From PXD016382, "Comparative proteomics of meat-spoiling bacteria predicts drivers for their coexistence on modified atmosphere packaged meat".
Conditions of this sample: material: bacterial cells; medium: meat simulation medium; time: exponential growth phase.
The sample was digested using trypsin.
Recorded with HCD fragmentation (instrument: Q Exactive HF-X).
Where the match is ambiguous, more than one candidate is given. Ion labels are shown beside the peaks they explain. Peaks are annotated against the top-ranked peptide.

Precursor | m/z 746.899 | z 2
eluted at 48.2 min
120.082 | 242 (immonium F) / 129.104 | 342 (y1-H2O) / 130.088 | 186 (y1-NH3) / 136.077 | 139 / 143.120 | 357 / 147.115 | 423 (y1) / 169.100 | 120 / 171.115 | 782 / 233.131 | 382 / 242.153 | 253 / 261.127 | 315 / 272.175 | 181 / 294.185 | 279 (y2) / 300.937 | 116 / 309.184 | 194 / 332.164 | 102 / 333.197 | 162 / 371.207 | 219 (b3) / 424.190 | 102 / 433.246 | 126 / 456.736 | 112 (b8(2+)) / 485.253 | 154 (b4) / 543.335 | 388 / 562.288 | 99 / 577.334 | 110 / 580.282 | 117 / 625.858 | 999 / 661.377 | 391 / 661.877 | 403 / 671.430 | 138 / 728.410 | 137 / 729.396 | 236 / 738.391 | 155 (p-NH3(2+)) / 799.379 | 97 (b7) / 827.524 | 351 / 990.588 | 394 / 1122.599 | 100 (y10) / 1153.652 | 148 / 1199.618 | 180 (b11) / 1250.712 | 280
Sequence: RVN[Deamidated]NNEAISSLFK
Reliability: high, 95%
Molecular formula: C64H105N19O22
Calculated mass: 1491.7682 Da
Intensity explained: 25%
Cleavages seen: 6 of 12
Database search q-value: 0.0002
Order not shown by the fragments: R1-N3, N5-A7, S9-L11